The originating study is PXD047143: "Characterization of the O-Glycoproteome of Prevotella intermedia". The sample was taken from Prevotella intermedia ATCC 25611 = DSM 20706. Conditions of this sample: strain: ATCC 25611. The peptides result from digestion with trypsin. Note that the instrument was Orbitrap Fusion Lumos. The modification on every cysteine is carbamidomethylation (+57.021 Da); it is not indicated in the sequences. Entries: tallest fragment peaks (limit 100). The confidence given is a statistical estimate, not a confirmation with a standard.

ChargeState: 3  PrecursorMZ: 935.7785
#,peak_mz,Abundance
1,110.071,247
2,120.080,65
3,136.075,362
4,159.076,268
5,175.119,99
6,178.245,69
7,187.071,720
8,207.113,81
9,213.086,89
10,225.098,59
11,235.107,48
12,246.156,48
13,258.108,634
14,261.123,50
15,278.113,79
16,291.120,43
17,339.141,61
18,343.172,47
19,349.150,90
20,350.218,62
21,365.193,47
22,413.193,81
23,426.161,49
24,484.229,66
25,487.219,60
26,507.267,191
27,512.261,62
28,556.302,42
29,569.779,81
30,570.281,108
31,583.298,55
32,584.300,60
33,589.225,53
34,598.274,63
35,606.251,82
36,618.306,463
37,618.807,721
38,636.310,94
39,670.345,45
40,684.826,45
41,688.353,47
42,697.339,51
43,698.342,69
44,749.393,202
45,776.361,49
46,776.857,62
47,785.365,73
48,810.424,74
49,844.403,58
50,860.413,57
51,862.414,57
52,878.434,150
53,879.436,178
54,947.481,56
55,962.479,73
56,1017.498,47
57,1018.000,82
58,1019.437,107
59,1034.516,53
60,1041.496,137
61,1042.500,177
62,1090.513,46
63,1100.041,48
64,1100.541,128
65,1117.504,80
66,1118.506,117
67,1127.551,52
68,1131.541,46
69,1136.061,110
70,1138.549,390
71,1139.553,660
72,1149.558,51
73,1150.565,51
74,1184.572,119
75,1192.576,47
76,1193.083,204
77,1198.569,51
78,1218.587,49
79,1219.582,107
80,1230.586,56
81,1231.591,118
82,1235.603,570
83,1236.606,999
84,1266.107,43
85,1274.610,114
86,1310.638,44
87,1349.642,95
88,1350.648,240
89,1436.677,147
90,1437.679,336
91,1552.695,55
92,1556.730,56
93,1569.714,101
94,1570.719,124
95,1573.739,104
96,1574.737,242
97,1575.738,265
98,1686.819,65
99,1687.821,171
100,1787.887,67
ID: unassigned
Observed mass: 2804.314 Da